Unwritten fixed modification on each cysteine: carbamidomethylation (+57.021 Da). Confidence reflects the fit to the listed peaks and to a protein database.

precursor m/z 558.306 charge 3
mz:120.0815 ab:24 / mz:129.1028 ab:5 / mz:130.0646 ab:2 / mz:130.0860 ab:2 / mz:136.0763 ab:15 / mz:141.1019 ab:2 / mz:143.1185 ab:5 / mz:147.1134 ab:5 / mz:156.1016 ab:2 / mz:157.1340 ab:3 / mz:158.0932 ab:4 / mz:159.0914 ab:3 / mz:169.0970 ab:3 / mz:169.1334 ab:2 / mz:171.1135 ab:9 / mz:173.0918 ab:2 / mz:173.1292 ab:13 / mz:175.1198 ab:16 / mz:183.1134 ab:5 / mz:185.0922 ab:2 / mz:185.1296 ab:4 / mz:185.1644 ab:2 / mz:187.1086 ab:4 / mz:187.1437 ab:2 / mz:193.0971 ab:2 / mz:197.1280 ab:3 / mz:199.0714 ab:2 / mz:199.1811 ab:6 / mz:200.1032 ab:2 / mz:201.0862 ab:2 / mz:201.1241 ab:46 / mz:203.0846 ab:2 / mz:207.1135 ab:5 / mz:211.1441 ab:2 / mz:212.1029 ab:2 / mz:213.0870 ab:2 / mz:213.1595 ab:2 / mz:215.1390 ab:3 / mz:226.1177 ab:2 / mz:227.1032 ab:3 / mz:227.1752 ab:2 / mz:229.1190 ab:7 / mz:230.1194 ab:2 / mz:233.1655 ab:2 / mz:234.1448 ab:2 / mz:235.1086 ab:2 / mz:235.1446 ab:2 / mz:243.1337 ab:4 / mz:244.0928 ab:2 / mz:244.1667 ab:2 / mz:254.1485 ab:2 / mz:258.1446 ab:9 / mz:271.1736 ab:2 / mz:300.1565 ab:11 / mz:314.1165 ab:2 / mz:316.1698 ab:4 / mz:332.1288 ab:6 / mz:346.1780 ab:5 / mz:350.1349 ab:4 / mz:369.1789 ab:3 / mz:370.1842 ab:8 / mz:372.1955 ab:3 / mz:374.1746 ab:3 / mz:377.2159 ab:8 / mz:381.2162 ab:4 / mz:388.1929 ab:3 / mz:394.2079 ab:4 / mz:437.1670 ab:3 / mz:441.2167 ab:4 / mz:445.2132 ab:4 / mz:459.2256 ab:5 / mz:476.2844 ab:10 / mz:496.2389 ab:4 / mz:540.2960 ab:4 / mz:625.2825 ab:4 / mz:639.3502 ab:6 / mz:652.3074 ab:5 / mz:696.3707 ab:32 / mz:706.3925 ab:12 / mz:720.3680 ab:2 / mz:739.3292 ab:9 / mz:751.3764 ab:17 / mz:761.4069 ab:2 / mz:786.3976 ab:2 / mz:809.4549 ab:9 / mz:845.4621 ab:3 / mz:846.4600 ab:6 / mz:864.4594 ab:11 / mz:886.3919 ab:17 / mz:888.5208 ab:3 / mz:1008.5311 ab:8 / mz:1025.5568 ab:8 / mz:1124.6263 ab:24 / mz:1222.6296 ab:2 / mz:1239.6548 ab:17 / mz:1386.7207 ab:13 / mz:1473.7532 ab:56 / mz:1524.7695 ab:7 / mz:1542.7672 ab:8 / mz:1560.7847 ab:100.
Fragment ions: [(175.12, "y1"), (377.22, "y3"), (476.28, "y4"), (639.35, "y5"), (696.37, "y6"), (809.45, "y7"), (185.13, "b2"), (652.31, "b7"), (751.38, "b8"), (864.46, "b9"), (158.09, "y1-17"), (157.13, "a2"), (136.08, "Imm-Y")]
Likeliest peptide: ALTGHGDVLLGYVTTR
P(correct): 99%
Competing matches: none found
Mods: none | Theoretical neutral mass: 1671.8944 Da | Backbone bonds with an ion: 9 of 15 | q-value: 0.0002 | Protein match: Cystathionine gamma-synthase (metB2, A0ABY3Z475) | Protein positions: 197-212 | Protein's organism: Streptomyces rimosus | Neutral mass: 1671.896 Da

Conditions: The biological material was derived from Streptomyces rimosus subsp. rimosus. Multi-omics comparison of wild-type Streptomyces rimosus with a classical-mutagenesis oxytetracycline hyperproducer, and a derivative in which the oxytetracycline cluster was deleted, grown in mannitol minimal medium. Label-free proteomes were taken during the oxytetracycline production phase (24 h) in biological triplicates. The runs here are MaxQuant peak-list partitions that each contain spectra from all samples. Conditions of this sample: material: cells. Protein cleavage by trypsin. Spectrometer: Q Exactive HF. Fragment m/z values are singly charged equivalents where a charge could be assigned, and as recorded otherwise.